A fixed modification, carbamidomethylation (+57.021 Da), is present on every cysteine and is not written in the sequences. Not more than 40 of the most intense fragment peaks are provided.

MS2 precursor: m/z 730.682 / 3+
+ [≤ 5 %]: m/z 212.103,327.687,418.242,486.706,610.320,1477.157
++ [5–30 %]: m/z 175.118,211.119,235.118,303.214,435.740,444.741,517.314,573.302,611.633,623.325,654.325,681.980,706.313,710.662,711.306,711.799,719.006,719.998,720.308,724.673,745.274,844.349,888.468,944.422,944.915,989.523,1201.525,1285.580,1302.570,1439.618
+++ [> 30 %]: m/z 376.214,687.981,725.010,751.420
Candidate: NDEDRDVQTQTHPHVDRK
Estimated probability: 0.99
Modified residues: none
Monoisotopic mass: 2189.0210 Da
Bond coverage: 11 of 17
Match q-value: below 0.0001
Protein match: Coatomer subunit delta (TRIADDRAFT_61957, B3SCF9)
Location: 358-375
Order taken from the database: N1-D2, E3-D6, T9-Q10, R17-K18
Fragment matches: 235.118 HP internal; 303.214 y2; 327.687 y5²⁺; 376.214 y6²⁺; 418.242 y3; 435.740 y7-H2O²⁺; 444.741 y7²⁺; 486.706 b8²⁺; 517.314 y4; 654.325 y16³⁺; 711.306 b12-H2O²⁺; 711.799 b12-NH3²⁺; 720.308 b12²⁺; 724.673 p-H2O³⁺; 725.010 p-NH3³⁺; 745.274 b6; 751.420 y6; 844.349 b7; 888.468 y7; 944.422 b16²⁺; 944.915 b16²⁺ iso1; 989.523 y8; 1201.525 b10; 1302.570 b11; 1439.618 b12

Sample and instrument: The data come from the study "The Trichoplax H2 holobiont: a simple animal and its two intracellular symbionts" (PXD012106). Taxonomy: Trichoplax sp. H2. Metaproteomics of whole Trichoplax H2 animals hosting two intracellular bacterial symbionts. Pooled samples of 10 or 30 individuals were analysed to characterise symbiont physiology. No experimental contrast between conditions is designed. The sample: material: whole animals. The peptides result from digestion with trypsin. Data were collected with HCD fragmentation on Q Exactive.